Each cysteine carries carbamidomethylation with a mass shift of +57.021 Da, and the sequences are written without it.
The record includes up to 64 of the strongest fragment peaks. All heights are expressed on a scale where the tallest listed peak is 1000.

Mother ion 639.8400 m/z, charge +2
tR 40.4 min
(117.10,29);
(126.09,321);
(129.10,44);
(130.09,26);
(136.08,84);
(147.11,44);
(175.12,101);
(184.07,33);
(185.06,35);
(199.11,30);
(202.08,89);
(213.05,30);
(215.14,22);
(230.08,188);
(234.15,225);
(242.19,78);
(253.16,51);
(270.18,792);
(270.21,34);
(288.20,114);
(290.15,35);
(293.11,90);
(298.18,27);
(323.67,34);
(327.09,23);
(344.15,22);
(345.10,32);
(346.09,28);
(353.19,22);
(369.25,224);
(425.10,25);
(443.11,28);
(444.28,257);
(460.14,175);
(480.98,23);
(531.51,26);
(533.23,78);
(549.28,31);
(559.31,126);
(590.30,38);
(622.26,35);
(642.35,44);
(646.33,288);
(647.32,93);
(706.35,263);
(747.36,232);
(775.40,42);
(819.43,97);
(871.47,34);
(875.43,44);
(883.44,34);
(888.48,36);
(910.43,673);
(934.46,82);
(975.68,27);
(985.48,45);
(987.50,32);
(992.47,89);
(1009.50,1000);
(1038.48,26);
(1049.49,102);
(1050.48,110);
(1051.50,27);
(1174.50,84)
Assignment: (ac)-VKVYTLNEDR, good, 95%
Chemical formula: C56H91N15O19
Calculated mass: 1277.6616 Da
Precursor mass error: +3.0 ppm
Neutral mass: 1277.665 Da
What each peak is: 175.12 -> y1, 290.15 -> y2, 533.23 -> y4, 747.36 -> y6, 910.43 -> y7, 1009.50 -> y8, 270.18 -> b2, 369.25 -> b3, 992.47 -> y8-17, 253.16 -> b2-17, 242.19 -> a2, 215.14 -> internal-TL, 136.08 -> imm. Y

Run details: Taxon: Homo sapiens. Digestion of the proteins employed trypsin. Fragmented using HCD.